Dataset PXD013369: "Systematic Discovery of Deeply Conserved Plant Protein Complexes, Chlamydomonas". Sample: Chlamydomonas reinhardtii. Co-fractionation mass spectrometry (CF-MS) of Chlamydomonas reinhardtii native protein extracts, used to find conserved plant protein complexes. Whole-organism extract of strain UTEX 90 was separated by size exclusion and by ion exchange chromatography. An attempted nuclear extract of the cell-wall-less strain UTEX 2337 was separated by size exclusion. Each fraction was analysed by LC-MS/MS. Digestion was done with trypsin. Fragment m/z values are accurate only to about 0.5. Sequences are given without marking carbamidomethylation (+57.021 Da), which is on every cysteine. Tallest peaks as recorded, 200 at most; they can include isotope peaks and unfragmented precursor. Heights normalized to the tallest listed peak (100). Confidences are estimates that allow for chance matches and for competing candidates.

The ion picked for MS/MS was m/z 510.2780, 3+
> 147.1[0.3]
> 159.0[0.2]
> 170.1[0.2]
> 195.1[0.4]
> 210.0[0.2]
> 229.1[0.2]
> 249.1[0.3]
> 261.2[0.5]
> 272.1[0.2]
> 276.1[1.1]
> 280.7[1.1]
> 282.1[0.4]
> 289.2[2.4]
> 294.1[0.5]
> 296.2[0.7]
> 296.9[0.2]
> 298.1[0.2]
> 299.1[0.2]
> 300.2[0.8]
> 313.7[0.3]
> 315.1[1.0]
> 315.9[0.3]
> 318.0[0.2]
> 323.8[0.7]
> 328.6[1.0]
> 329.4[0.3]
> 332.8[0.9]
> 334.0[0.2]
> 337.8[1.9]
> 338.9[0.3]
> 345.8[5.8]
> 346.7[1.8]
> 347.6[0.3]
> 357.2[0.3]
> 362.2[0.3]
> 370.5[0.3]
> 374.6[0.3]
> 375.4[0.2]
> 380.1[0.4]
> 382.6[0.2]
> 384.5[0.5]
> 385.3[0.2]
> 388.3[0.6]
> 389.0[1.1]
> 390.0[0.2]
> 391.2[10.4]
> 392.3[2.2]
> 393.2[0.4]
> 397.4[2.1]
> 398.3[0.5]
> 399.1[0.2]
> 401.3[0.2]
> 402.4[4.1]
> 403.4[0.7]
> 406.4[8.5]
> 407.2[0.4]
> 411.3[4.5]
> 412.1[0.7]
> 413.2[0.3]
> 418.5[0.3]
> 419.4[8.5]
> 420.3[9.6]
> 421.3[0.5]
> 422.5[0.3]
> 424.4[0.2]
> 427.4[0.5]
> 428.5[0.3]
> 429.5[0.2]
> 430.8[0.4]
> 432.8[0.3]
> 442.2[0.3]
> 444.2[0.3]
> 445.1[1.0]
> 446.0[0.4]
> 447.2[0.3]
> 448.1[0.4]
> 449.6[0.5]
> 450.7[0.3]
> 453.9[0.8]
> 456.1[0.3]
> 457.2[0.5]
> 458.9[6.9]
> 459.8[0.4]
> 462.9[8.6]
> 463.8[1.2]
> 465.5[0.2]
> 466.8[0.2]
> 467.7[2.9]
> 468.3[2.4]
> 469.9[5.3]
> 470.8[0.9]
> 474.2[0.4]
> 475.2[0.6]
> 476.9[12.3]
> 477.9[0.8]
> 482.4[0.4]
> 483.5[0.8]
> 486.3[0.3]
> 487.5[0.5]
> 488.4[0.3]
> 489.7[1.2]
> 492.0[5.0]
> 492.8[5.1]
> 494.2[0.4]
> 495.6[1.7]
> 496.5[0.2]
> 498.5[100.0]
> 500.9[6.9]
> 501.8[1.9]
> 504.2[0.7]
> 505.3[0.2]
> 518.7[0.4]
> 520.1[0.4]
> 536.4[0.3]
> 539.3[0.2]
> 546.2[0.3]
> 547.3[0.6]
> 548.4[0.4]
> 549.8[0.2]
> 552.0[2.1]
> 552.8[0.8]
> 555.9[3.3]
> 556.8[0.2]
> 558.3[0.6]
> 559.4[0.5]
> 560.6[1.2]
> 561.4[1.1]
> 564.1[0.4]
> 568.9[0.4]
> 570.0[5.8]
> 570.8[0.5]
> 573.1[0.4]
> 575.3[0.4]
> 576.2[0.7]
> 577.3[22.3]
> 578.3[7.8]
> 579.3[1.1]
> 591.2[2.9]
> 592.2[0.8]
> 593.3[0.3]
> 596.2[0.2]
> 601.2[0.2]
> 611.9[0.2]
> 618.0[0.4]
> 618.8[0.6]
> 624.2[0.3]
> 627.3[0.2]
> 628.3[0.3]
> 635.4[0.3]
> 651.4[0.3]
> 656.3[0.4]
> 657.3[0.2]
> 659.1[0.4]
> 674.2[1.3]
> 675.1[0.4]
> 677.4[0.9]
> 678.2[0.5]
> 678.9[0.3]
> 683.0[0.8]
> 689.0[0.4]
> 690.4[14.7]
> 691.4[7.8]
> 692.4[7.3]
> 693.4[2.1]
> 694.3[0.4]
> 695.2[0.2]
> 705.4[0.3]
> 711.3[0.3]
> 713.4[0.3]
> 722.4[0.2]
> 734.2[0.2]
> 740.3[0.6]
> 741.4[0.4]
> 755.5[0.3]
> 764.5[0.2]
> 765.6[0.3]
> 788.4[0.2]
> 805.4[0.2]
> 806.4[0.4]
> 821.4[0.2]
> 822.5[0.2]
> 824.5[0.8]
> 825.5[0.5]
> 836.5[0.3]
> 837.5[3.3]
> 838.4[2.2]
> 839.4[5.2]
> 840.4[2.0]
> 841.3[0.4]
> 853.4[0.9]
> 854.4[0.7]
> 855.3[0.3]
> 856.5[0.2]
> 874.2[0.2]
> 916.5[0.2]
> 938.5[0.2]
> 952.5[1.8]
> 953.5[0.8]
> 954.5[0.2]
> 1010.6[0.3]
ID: FKEVSTFLWPFK
Confidence in the match: 99%
Mods: none
Monoisotopic mass: 1527.8126 Da
Mass error: -0.3 ppm
Explained intensity: 33%
Cleavages seen: 5 of 11
Protein match: 60S ribosomal protein L7 (CHLRE_12g537800v5, A0A2K3D598)
Residues: 192-203
Protein's organism: Chlamydomonas reinhardtii
Neutral mass: 1527.812 Da
Stretches of unproven order: F1-S5, P10-K12
Interpreted peaks:
ion	m/z
y4++	289.2
y5++	345.8
y3	391.2
y3 isotope	392.3
y6++	419.4
b7++	420.3
b8-H2O++	467.7
y7++	469.9
b8++	476.9
b9++	570.0
y4	577.3
y4 isotope	578.3
b5	591.2
b5 isotope	592.2
y5	690.4
y6	837.5
y6 isotope	838.4
b7	839.4
b7 isotope	840.4